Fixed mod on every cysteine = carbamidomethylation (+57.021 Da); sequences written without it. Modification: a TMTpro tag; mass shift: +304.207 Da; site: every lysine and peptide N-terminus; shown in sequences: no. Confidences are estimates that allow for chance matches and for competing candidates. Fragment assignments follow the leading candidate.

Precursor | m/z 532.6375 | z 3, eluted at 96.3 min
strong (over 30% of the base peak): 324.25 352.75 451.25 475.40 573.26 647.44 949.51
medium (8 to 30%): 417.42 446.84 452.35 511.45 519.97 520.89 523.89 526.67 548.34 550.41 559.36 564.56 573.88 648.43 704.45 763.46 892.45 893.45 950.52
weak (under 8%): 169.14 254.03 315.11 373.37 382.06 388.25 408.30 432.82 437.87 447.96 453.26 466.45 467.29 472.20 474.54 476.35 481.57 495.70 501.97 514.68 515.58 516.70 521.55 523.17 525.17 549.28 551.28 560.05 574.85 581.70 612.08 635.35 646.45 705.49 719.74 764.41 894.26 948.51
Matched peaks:
451.25: y1 +K
550.41: y2 +V
647.44: y3 +P
324.25: y3^2
704.45: y4 +G
352.75: y4^2
417.42: y5^2 +E
548.34: b2 +GW
635.35: b3 +S
763.46: b4 +Q
892.45: b5 +E
446.84: b5^2
949.51: b6 +G
475.40: b6^2
523.89: b7^2 +P
573.26: b8^2 +V
564.56: b8-H2O^2
526.67: precursor-H2O^3
452.35: y1 13C
549.28: b2 13C
551.28: y2 13C
648.43: y3 13C
705.49: y4 13C
764.41: b4 13C
893.45: b5 13C
950.52: b6 13C
Peptide call: GWSQEGPVK, probability 99%
PTMs: only the fixed ones
Calculated mass: 1594.8964 Da
Precursor mass error: -3.6 ppm
Matched intensity: 76%
Bond coverage: 7 of 8
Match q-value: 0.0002
Organism: Homo sapiens

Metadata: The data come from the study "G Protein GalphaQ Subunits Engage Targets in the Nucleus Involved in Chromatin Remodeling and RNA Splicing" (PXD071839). Material from Homo sapiens was analysed. The sample: strain: HEK293A; material: cells; extract: streptavidin pulldown of biotinylated proteins; multiplexed conditions: Galphaq(Q209L)-TurboID, Galphaq(wild type)-TurboID, TurboID-CaaX control. Protease: trypsin. Acquired on Orbitrap Fusion with CID. Fragments were measured at unit resolution, so match them within 0.5 m/z.